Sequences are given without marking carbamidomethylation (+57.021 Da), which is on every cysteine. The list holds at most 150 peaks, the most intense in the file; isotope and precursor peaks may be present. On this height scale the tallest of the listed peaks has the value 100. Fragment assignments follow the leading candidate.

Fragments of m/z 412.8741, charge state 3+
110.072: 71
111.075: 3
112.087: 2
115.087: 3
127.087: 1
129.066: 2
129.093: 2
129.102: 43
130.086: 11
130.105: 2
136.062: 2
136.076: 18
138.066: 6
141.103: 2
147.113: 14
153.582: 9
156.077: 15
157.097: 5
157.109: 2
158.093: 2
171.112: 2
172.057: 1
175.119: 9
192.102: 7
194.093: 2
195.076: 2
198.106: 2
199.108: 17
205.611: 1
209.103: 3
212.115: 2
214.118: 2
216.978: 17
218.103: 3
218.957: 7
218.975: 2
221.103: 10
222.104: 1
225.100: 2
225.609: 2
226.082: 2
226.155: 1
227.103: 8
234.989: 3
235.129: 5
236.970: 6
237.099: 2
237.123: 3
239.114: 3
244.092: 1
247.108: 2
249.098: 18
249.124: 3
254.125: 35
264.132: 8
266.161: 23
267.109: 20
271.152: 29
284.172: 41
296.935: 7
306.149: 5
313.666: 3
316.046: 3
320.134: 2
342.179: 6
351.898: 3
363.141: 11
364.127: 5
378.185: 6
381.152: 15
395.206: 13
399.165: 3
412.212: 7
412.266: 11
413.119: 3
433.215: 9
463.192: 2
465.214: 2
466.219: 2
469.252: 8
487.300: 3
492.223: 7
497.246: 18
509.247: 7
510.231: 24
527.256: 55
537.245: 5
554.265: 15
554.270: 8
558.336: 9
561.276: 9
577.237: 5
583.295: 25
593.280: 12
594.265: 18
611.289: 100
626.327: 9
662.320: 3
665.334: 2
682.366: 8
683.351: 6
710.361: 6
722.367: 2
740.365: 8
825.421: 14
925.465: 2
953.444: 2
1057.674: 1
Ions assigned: y1 = 147.113, y2 = 284.172, y4 = 527.256, y4(2+) = 264.132, y5 = 626.327, y5(2+) = 313.666, y6 = 683.351, y6(2+) = 342.179, y7 = 740.365, b2 = 271.152, b4 = 497.246, b4(2+) = 249.124, b5 = 554.270, b6 = 611.289, b6(2+) = 306.149, b7 = 710.361, b9 = 953.444, y1-H2O = 129.102, y1-NH3 = 130.086, y2-H2O = 266.161, y3-H2O = 395.206, y3-H2O(2+) = 198.106, y4-H2O = 509.247, y4-NH3 = 510.231, y6-H2O = 665.334, y7-H2O = 722.367, b2-NH3 = 254.125, b5-NH3 = 537.245, b6-H2O = 593.280, b6-NH3 = 594.265, a4 = 469.252, a6 = 583.295, a7 = 682.366, internal-GV = 157.097, internal-PE-CO = 199.108, internal-VN = 214.118, internal-NE-H2O = 226.082, internal-PE = 227.103, internal-EH-CO = 239.114, internal-NE = 244.092, internal-EH-H2O = 249.098, internal-EH = 267.109, internal-NEH-H2O = 363.141, internal-NEH = 381.152, imm(H) = 110.072, imm(R-NH3) = 112.087, imm(H) M+1 = 111.075, y1-H2O M+1 = 130.105
Shortlist:
1. NRPEGGVNEHK (very strong)
Modified residues: none
Molecular formula: C50H81N19O18
Mass error: -0.2 ppm
Matched intensity: 72%
Backbone bonds with an ion: 7 of 10
Observed mass: 1235.600 Da
Residues the ladder does not order: N1-R2, P3-E4, N8-E9

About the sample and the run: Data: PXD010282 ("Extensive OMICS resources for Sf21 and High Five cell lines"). The study's record names Spodoptera frugiperda and Trichoplusia ni. Experimental condition: strain: Sf21; material: cells; extract: tryptic peptides, high pH reversed-phase prefractionated; method: MaxQuant Andromeda peak list, HCD FTMS. Protein digestion was performed with trypsin. Fragment m/z values are singly charged equivalents where a charge could be assigned, and as recorded otherwise.